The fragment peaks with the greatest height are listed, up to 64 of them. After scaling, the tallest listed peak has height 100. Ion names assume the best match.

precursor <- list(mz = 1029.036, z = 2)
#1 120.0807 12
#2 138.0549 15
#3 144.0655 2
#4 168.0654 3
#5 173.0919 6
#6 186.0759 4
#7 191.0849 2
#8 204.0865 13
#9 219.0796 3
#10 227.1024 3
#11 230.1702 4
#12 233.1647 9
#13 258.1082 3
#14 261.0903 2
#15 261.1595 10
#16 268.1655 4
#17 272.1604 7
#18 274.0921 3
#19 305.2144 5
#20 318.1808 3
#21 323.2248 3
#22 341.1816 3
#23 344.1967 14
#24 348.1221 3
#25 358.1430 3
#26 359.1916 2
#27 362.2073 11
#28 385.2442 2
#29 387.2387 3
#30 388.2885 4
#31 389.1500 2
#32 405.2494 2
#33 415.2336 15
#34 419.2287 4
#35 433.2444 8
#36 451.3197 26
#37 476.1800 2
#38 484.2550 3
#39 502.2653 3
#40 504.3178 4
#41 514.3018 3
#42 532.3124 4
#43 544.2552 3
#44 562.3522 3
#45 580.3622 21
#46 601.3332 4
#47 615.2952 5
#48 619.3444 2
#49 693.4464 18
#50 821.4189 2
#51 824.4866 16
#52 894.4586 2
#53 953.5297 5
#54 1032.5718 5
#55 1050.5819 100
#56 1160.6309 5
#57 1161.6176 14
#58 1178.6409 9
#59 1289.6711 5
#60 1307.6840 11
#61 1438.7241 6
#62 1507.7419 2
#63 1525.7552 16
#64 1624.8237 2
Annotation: y_6 1050.5819 | y_1 451.3197 | y_2 580.3622 | y_3 693.4464 | y_4 824.4866 | y_10 1525.7552 | b_4-H2O 415.2336 | b_3-H2O 344.1967 | y_7-NH3 1161.6176 | imm F 120.0807 | y_8 1307.6840 | b_3 362.2073 | b_2 261.1595 | a_2 233.1647 | y_7 1178.6409 | b_4 433.2444 | int. TAV 272.1604 | y_9 1438.7241 | int. TA 173.0919 | y_5 953.5297 | y_7-H2O 1160.6309 | y_8-H2O 1289.6711 | y_6-H2O 1032.5718 | whole tag 305.2144 | a_5 504.3178 | b_5 532.3124 | b_6-H2O 601.3332 | b_5-H2O 514.3018 | int. SME 348.1221 | int. PEM 358.1430 | int. EQ 258.1082 | int. SM 219.0796 | int. PE 227.1024 | y_2-H2O 562.3522 | y_10-H2O 1507.7419 | int. SMEQ 476.1800 | y_11 1624.8237 | int. MEQ 389.1500 | int. SM-CO 191.0849 | b_6 619.3444 | int. LTAV 385.2442 | int. TAVS 359.1916 | a_4 405.2494 | int. ME 261.0903
Shortlist:
#1 FLTAVSMEQPEMLEK[TMTpro] (prob. 99%)
Elemental formula: C85[13C]7H150N18[15N]2O28S2
Monoisotopic mass: 2056.0545 Da
Matched intensity: 83%
Bonds covered: 13 of 14
Taxon: Rattus norvegicus
Measured neutral mass: 2056.057 Da
Stretches of unproven order: F1-L2

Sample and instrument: The sample derives from Rattus norvegicus. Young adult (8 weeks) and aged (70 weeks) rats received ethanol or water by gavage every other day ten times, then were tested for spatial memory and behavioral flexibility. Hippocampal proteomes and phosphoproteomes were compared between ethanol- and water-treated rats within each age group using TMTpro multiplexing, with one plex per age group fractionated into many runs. The sample: material: hippocampus; time: young adult (8 weeks old at start); tmt mix: ethanol gavage and water gavage rats; fraction: 22. The digest was prepared with trypsin. Acquisition was done on Q Exactive HF.